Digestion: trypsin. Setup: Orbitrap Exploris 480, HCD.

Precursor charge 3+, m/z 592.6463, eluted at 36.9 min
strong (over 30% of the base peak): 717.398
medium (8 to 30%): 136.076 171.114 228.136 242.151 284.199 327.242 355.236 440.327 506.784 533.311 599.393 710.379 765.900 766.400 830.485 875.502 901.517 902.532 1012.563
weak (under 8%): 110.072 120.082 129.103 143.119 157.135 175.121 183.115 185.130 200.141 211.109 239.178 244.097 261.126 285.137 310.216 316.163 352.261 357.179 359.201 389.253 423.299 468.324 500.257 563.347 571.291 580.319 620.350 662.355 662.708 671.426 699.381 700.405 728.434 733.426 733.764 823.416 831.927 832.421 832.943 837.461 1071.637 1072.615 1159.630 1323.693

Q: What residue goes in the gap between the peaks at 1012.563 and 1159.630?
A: Peak-to-peak difference 147.067; matches phenylalanine (F), residue mass 147.068.

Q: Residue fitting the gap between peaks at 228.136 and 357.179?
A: Here the gap is 129.043, a match for glutamate (E) with its residue mass of 129.043.

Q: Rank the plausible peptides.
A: LNEPYFHFEPLTIR (very high)

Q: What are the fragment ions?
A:
y1: 175.121
y3: 389.253
y5: 599.393
y6: 728.434
y7: 875.502
y8: 1012.563
y8^2: 506.784
y9: 1159.630
y9^2: 580.319
y11^2: 710.379
y13^2: 831.927
b2: 228.136
b3: 357.179
y12-18^2: 765.900
y13-17^2: 823.416
b2-17: 211.109
a2: 200.141
immonium H: 110.072
immonium F: 120.082
immonium Y: 136.076
y12-18^2 M+1: 766.400
y13^2 M+1: 832.421
Probably co-isolated: LGLALPSPFAAK [z=2] - b2 171.114, b3 284.199, b4 355.236, b5 468.324, y5 533.311, y7 717.398, y8 830.485, y9 901.517